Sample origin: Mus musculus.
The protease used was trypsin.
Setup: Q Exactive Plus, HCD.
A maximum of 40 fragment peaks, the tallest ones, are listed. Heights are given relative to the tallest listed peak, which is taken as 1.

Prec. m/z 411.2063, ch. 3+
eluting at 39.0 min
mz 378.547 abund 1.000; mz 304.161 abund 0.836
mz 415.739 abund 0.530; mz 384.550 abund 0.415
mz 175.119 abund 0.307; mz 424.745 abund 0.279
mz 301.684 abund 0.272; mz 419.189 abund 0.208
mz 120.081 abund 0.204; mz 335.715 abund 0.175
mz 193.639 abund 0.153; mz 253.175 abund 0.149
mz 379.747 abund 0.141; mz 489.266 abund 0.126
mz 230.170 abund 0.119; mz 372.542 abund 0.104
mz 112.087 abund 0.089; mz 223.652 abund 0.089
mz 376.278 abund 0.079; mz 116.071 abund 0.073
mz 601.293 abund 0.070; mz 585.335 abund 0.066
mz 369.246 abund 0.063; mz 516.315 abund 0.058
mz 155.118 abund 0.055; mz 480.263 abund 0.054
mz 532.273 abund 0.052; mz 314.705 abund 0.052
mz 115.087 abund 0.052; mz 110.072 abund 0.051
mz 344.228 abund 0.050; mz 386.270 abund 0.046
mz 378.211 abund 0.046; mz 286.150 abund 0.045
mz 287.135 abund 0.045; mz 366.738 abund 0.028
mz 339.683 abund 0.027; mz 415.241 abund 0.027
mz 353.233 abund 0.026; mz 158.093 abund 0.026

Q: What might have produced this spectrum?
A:
- (tmt)-RFS(ph)LDER: 0.99

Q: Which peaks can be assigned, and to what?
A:
imm(R-NH3)	112.09
imm(F)	120.08
y1-NH3+	158.09
y1+	175.12
b1++	193.64
tag ion	230.17
y2-H2O+	286.15
y2-NH3+	287.14
b3-H3PO4++	301.68
y2+	304.16
prec-H3PO4+++	378.55
b1+	386.27
b5-H3PO4++	415.74
y3+	419.19
b6-H3PO4++	480.26
b2-NH3+	516.32
y4+	532.27
y5-H3PO4+	601.29

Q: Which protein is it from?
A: Lysine-specific demethylase 3B (Kdm3b, Q6ZPY7), residues 797 to 803.

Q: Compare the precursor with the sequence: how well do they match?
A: The calculated m/z equals 411.2060; accordingly, the error equals +0.8 ppm.

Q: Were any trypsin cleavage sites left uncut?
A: Missed sites: 1, after R1.

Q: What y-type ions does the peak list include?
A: y1, y2, y3 and y4.